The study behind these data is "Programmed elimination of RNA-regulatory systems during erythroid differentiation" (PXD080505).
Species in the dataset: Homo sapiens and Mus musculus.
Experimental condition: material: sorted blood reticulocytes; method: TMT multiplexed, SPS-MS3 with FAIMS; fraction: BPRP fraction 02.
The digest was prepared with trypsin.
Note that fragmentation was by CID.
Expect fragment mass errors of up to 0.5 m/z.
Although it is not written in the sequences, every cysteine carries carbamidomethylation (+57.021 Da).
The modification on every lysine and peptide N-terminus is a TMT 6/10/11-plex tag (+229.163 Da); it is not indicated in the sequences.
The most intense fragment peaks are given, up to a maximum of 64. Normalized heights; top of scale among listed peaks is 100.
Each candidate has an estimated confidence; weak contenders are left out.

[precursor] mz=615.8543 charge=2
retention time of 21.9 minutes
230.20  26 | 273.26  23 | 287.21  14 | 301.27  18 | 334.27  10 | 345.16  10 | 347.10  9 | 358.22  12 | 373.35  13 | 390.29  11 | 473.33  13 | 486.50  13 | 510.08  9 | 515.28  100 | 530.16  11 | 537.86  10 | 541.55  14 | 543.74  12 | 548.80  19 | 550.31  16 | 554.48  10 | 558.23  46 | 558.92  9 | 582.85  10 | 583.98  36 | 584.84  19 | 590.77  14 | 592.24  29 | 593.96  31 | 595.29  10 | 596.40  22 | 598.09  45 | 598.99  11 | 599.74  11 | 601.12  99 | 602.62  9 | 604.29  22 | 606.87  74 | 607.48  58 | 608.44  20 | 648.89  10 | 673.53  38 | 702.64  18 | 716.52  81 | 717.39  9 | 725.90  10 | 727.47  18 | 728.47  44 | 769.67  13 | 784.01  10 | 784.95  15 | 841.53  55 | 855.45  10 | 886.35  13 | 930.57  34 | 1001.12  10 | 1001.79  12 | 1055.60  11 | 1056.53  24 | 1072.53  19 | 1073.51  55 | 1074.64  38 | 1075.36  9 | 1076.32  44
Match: AGAEGILTNR (confidence 0.95)
Theoretical neutral mass: 1229.6931 Da
Intensity explained: 24%
Bonds covered: 6 of 9
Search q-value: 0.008
Protein match: Proto-oncogene vav (Vav1, P27870)
Measured neutral mass: 1229.694 Da
Residues the ladder does not order: A3-E4, G5-I6, T8-N9
Ion assignments:
230.20  26 unknown | 273.26  23 a1 | 287.21  14 unknown | 301.27  18 b1 | 334.27  10 unknown | 345.16  10 unknown | 347.10  9 unknown | 358.22  12 b2 | 373.35  13 unknown | 390.29  11 y3 | 473.33  13 unknown | 486.50  13 unknown | 510.08  9 unknown | 515.28  100 unknown | 530.16  11 unknown | 537.86  10 unknown | 541.55  14 unknown | 543.74  12 unknown | 548.80  19 unknown | 550.31  16 unknown | 554.48  10 unknown | 558.23  46 b4 | 558.92  9 unknown | 582.85  10 unknown | 583.98  36 unknown | 584.84  19 unknown | 590.77  14 unknown | 592.24  29 unknown | 593.96  31 unknown | 595.29  10 unknown | 596.40  22 unknown | 598.09  45 unknown | 598.99  11 unknown | 599.74  11 unknown | 601.12  99 unknown | 602.62  9 unknown | 604.29  22 unknown | 606.87  74 precursor-H2O++ | 607.48  58 unknown | 608.44  20 unknown | 648.89  10 unknown | 673.53  38 y6 | 702.64  18 unknown | 716.52  81 unknown | 717.39  9 unknown | 725.90  10 unknown | 727.47  18 unknown | 728.47  44 b6 | 769.67  13 unknown | 784.01  10 unknown | 784.95  15 unknown | 841.53  55 b7 | 855.45  10 unknown | 886.35  13 unknown | 930.57  34 y9 | 1001.12  10 unknown | 1001.79  12 unknown | 1055.60  11 unknown | 1056.53  24 b9 | 1072.53  19 unknown | 1073.51  55 unknown | 1074.64  38 unknown | 1075.36  9 unknown | 1076.32  44 unknown